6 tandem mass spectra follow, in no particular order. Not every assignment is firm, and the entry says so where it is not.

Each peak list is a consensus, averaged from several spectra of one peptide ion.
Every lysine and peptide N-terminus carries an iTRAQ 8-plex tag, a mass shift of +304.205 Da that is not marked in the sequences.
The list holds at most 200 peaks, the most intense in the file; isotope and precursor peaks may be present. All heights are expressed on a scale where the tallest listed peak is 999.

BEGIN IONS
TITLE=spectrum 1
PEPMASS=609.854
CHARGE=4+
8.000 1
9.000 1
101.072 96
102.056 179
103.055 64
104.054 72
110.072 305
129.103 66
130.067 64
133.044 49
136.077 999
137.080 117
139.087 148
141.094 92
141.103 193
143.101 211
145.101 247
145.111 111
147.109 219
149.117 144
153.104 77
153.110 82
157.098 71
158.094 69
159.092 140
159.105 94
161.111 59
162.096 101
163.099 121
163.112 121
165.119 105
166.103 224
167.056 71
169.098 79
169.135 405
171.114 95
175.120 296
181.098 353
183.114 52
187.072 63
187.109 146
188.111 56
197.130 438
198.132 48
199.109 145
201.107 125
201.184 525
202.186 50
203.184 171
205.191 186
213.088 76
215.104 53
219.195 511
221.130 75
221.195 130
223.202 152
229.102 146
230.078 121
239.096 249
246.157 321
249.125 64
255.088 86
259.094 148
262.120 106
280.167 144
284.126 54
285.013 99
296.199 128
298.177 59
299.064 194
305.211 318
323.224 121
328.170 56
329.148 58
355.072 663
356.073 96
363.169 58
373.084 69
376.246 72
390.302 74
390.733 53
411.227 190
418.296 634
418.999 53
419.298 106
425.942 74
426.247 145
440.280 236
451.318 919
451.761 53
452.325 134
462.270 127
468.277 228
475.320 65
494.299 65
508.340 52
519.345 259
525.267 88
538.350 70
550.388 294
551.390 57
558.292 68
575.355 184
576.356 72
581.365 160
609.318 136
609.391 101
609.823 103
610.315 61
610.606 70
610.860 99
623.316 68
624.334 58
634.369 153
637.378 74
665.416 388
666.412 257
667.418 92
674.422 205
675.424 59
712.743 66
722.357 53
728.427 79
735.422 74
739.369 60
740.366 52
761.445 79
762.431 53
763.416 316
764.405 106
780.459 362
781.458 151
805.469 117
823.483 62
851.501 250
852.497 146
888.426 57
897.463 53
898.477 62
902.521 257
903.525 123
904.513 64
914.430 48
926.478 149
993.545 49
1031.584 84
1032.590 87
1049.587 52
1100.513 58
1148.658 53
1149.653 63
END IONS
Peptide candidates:
#1 ITFNAPTVPVVN[+0.9840]NVDVK (low)
#2 ITFNAPTVPVVNN[+0.9840]VDVK (very low)
Same sequence; the site is what is uncertain.
Fragment matches for the leading candidate: 451.318 -> y1; 418.296 -> b1; 665.416 -> y3; 780.459 -> b4; 305.211 -> cleaved tag; 550.388 -> y2; 519.345 -> b2; 666.412 -> y3 iso1; 851.501 -> b5; 781.458 -> b4 iso1; 852.497 -> b5 iso1; 452.325 -> y1 iso1; 419.298 -> b1 iso1; 667.418 -> y3 iso2; 1032.590 -> b7-H2O iso1; 1031.584 -> b7-H2O; 390.302 -> a1; 1149.653 -> b8 iso1; 551.390 -> y2 iso1; 1148.658 -> b8; 1049.587 -> b7; 993.545 -> y6

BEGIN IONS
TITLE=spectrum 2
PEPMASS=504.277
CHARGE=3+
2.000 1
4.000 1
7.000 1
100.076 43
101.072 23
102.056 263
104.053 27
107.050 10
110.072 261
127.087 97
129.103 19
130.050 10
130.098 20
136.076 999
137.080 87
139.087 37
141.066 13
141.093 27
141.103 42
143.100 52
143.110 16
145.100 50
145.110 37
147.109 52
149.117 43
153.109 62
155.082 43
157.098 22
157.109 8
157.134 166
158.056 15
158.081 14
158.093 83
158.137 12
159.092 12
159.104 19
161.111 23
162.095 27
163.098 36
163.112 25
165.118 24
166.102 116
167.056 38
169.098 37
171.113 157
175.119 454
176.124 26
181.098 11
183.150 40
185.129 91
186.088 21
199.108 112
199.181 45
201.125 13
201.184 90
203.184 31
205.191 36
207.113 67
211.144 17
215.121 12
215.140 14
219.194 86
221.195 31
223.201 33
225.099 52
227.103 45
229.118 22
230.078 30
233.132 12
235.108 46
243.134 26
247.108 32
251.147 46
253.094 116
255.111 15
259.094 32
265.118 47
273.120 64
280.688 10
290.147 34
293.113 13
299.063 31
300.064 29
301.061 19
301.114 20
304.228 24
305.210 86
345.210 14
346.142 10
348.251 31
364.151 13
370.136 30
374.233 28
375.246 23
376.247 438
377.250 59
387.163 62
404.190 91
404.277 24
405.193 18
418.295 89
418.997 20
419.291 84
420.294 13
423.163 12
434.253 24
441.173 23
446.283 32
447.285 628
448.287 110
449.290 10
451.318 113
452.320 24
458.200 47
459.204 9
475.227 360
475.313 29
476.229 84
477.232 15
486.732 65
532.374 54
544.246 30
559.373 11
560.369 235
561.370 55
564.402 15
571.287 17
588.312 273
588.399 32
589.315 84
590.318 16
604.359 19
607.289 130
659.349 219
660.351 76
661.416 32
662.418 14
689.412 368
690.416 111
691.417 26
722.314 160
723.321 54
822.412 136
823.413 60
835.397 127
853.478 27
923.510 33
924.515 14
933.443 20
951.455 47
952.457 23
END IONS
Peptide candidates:
#1 AAIEYAIANDR (high)
Order not shown by the fragments: none
Fragment matches: 136.076 -> Imm-Y; 447.285 -> b2; 175.119 -> y1; 376.247 -> b1; 689.412 -> b4; 475.227 -> y4; 588.312 -> y5; 102.056 -> Imm-E; 560.369 -> b3; 659.349 -> y6; 157.134 -> internal-AI-CO; 822.412 -> y7; 690.416 -> b4 iso1; 448.287 -> b2 iso1; 185.129 -> internal-AI; 404.190 -> y3; 137.080 -> Imm-Y iso1; 305.210 -> cleaved tag; 419.291 -> a2; 589.315 -> y5 iso1; 476.229 -> y4 iso1; 158.093 -> y1-NH3; 660.351 -> y6 iso1; 207.113 -> internal-YA-CO; 273.120 -> y2-NH3; 387.163 -> y3-NH3; 823.413 -> y7 iso1; 377.250 -> b1 iso1; 561.370 -> b3 iso1; 532.374 -> a3; 458.200 -> y4-NH3; 265.118 -> internal-EY-CO; 951.455 -> y8; 235.108 -> internal-YA; 290.147 -> y2; 923.510 -> b6; 661.416 -> a4; 230.078 -> internal-ND; 691.417 -> b4 iso2; 243.134 -> internal-IE; 176.124 -> y1 iso1; 952.457 -> y8 iso1; 186.088 -> internal-AN; 301.114 -> internal-AND; 933.443 -> y8-H2O; 405.193 -> y3 iso1; 571.287 -> y5-NH3; 590.318 -> y5 iso2; 477.232 -> internal-AIEY; 924.515 -> b6 iso1; 662.418 -> a4 iso1; 215.140 -> internal-IE-CO; 293.113 -> internal-EY; 420.294 -> a2 iso1; 364.151 -> internal-EYA; 449.290 -> b2 iso2; 346.142 -> internal-EYA-H2O; 459.204 -> y4-NH3 iso1; 157.109 -> y1-H2O

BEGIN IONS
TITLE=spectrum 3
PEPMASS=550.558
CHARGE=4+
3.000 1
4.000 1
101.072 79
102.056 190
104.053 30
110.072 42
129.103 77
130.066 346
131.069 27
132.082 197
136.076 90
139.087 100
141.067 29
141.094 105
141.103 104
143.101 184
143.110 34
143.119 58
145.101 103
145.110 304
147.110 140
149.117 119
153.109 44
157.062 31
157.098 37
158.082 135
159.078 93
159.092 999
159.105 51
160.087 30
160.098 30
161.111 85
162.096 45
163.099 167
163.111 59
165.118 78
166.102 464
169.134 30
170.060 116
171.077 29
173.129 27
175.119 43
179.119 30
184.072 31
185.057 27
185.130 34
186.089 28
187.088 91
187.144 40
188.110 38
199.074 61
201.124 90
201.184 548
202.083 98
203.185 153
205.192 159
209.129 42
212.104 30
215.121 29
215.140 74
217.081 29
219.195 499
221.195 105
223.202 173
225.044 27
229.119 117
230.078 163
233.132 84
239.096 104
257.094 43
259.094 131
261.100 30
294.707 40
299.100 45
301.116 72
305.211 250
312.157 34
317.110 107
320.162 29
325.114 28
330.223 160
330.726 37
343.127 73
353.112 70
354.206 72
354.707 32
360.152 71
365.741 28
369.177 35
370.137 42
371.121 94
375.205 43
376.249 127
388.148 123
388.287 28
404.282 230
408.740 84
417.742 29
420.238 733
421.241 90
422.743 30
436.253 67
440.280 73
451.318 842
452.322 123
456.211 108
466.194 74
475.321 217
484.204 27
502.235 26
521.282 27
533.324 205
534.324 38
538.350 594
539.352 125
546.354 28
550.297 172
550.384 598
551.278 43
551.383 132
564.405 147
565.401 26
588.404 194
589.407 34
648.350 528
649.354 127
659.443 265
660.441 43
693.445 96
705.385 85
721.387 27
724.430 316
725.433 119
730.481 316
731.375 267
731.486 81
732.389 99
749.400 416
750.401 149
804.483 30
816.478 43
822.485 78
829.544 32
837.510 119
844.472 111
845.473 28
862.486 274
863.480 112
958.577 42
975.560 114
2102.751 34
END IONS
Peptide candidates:
#1 DIDTLISN[+0.9840]NALWSK (low)
#2 DIDTLISNN[+0.9840]ALWSK (low)
Same sequence; the site is what is uncertain.
Fragment matches for the leading candidate: 159.092 -> Imm-W; 451.318 -> y1; 420.238 -> b1; 538.350 -> y2; 648.350 -> b3; 749.400 -> b4; 724.430 -> y3; 862.486 -> b5; 305.211 -> cleaved tag; 533.324 -> b2; 750.401 -> b4 iso1; 649.354 -> b3 iso1; 539.352 -> y2 iso1; 452.322 -> y1 iso1; 388.148 -> internal-SN[+0.9840]NA; 725.433 -> y3 iso1; 837.510 -> y4; 975.560 -> b6; 863.480 -> b5 iso1; 844.472 -> b5-H2O; 317.110 -> internal-SN[+0.9840]N; 421.241 -> b1 iso1; 354.206 -> y3-NH3²⁺; 301.116 -> internal-N[+0.9840]NA; 299.100 -> internal-SN[+0.9840]N-H2O; 534.324 -> b2 iso1; 354.707 -> y3-NH3²⁺ iso1; 160.098 -> Imm-W iso1; 845.473 -> b5-H2O iso1

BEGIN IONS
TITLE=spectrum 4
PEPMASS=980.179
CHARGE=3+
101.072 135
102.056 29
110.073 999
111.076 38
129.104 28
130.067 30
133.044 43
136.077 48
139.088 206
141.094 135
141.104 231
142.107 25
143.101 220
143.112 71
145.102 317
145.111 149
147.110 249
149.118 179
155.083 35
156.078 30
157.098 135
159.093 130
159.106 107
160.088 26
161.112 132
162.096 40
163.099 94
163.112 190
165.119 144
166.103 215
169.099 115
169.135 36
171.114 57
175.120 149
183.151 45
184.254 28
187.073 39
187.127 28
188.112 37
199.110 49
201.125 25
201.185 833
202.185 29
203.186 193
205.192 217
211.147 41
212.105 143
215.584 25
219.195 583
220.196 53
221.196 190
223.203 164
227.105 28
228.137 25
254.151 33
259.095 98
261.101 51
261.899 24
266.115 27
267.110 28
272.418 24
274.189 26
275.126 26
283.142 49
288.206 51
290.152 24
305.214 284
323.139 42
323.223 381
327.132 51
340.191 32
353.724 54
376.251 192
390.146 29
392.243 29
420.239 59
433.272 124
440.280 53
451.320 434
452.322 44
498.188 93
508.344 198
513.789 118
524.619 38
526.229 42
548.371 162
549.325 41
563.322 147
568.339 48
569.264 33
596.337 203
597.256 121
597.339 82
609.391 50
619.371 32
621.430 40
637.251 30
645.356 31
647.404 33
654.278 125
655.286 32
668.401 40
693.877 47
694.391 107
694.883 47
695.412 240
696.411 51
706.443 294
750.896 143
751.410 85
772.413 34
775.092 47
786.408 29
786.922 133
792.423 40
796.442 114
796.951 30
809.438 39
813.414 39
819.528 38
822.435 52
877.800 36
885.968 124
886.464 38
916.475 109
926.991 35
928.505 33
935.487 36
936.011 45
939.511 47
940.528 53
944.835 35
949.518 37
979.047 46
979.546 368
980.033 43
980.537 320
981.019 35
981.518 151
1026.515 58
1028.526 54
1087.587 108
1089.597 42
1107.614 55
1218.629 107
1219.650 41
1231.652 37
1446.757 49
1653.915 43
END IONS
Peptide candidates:
#1 AGYVPESVPLEHHMFGMMLGK (high)
Order not shown by the fragments: P5-V8, P9-E11
Fragment matches: 110.073 -> Imm-H; 451.320 -> y1; 305.214 -> cleaved tag; 695.412 -> b4; 596.337 -> b3; 508.344 -> y2; 376.251 -> b1; 433.272 -> b2; 916.475 -> y13²⁺; 1087.587 -> y7; 1218.629 -> y8; 597.339 -> b3 iso1; 1107.614 -> b8; 1028.526 -> b16²⁺; 940.528 -> y6; 696.411 -> b4 iso1; 1446.757 -> b11; 136.077 -> Imm-Y; 568.339 -> a3; 452.322 -> y1 iso1; 1089.597 -> b8-H2O; 1219.650 -> y8 iso1; 621.430 -> y3; 792.423 -> b12²⁺; 111.076 -> Imm-H iso1; 340.191 -> internal-PLE; 102.056 -> Imm-E

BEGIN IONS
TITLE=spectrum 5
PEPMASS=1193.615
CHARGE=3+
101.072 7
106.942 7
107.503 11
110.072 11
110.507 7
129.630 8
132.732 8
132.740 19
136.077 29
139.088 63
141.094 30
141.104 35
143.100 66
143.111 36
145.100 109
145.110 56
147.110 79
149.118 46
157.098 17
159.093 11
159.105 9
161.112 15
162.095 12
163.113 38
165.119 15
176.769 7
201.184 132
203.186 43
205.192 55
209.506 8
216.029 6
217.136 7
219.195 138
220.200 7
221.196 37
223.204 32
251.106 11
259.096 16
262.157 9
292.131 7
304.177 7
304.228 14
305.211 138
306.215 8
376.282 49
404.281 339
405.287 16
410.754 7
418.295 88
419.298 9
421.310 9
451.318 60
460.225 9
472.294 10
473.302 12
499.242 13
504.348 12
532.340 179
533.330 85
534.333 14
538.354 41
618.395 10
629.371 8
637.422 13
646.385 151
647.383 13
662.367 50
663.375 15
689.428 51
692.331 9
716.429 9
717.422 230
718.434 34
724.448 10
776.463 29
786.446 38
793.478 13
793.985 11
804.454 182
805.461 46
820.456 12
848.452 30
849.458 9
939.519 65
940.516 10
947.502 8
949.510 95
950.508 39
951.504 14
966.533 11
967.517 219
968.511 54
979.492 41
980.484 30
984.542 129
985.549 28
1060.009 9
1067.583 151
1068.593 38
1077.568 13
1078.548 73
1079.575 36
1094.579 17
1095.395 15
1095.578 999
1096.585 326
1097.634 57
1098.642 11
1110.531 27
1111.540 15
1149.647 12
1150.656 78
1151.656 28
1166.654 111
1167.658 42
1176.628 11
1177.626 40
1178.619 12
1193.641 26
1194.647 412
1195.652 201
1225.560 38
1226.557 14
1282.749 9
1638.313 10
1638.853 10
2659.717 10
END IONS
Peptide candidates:
#1 IDEWMMN[+0.9840]YLTEFDGKPFQSVSK (fairly high)
Order not shown by the fragments: Y8-D13, G14-Q18
Fragment matches: 305.211 -> cleaved tag; 418.295 -> b1; 533.330 -> b2; 451.318 -> y1; 662.367 -> b3; 979.492 -> b5; 538.354 -> y2; 1225.560 -> b7; 848.452 -> b4; 980.484 -> b5 iso1; 136.077 -> Imm-Y; 1110.531 -> b6; 1111.540 -> b6 iso1; 663.375 -> b3 iso1; 1226.557 -> b7 iso1; 534.333 -> b2 iso1; 951.504 -> a5; 637.422 -> y3; 793.478 -> y9²⁺; 820.456 -> a4; 793.985 -> y9²⁺ iso1; 159.093 -> Imm-W; 724.448 -> y4; 849.458 -> b4 iso1; 419.298 -> b1 iso1; 306.215 -> cleaved tag iso1; 101.072 -> Imm-Q

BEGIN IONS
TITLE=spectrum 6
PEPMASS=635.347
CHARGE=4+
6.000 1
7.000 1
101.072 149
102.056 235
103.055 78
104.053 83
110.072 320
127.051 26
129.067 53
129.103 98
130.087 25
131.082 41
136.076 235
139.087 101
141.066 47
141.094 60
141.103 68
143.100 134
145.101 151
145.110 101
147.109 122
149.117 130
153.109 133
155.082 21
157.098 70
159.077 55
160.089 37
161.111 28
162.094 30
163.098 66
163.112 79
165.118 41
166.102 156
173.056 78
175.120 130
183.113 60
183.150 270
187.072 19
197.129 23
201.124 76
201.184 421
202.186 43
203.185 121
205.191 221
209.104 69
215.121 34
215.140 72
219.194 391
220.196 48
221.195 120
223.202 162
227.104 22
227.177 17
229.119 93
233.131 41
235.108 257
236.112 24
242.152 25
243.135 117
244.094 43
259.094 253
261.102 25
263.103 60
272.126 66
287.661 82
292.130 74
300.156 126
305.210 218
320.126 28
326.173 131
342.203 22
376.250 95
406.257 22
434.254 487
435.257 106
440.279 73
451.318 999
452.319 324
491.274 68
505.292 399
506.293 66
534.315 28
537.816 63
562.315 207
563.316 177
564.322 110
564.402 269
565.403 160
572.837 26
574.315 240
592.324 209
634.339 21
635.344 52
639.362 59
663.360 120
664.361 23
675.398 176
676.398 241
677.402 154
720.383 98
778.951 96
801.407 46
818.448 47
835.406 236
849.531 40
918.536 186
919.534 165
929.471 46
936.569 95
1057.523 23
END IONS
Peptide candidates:
#1 EASAGN[+0.9840]FADLLAHSDGLIK (high)
Order not shown by the fragments: A8-L11, A12-H13, D15-L17
Fragment matches: 451.318 -> y1; 434.254 -> b1; 505.292 -> b2; 452.319 -> y1 iso1; 110.072 -> Imm-H; 564.402 -> y2; 574.315 -> b3-H2O; 835.406 -> b6; 102.056 -> Imm-E; 305.210 -> cleaved tag; 592.324 -> b3; 565.403 -> y2 iso1; 300.156 -> internal-ADL; 663.360 -> b4; 435.257 -> b1 iso1; 720.383 -> b5; 778.951 -> y12²⁺; 936.569 -> y6; 506.293 -> b2 iso1; 635.344 -> precursor⁴⁺; 244.094 -> internal-AGN[+0.9840]; 849.531 -> y5; 320.126 -> internal-GN[+0.9840]F; 572.837 -> y8²⁺; 664.361 -> b4 iso1; 406.257 -> a1; 342.203 -> internal-DLL

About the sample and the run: The sample was sourced from Escherichia coli. Dissociation method: HCD.